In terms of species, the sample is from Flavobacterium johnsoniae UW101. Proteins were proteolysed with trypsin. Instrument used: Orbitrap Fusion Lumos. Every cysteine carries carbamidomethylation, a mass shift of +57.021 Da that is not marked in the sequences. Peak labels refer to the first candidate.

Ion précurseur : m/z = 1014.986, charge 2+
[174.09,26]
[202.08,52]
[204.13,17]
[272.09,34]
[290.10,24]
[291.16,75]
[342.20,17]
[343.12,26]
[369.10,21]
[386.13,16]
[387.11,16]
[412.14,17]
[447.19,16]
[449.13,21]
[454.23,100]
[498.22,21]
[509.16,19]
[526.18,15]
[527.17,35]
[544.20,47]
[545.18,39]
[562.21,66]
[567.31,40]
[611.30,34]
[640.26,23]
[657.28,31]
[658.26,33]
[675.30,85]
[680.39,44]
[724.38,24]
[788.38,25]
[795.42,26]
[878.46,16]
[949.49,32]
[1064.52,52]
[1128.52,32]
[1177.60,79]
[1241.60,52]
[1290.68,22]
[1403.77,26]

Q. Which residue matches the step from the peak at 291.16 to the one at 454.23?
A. They sit 163.07 apart, and that matches tyrosine (Y) (residue mass 163.06).

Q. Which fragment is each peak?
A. 204.13 [y2]; 291.16 [y3]; 454.23 [y4]; 567.31 [y5]; 680.39 [y6]; 795.42 [y7]; 1128.52 [y10]; 1241.60 [y11]; 202.08 [b2]; 562.21 [b6]; 675.30 [b7]; 788.38 [b8]; 878.46 [y8-CH4SO]; 949.49 [y9-CH4SO]; 1064.52 [y10-CH4SO]; 1177.60 [y11-CH4SO]; 1290.68 [y12-CH4SO]; 1403.77 [y13-CH4SO]; 272.09 [b3-NH3]; 386.13 [b4-H2O]; 387.11 [b4-NH3]; 544.20 [b6-H2O]; 545.18 [b6-NH3]; 657.28 [b7-H2O]; 658.26 [b7-NH3]; 174.09 [a2]; 290.10 [internal SSD]; 342.20 [internal IID]; 447.19 [internal IDAM(+15.99)]; 449.13 [internal DAM(+15.99)D]

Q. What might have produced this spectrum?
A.
  NSSDSALIIDAM(+15.99)DLLYSGK 99%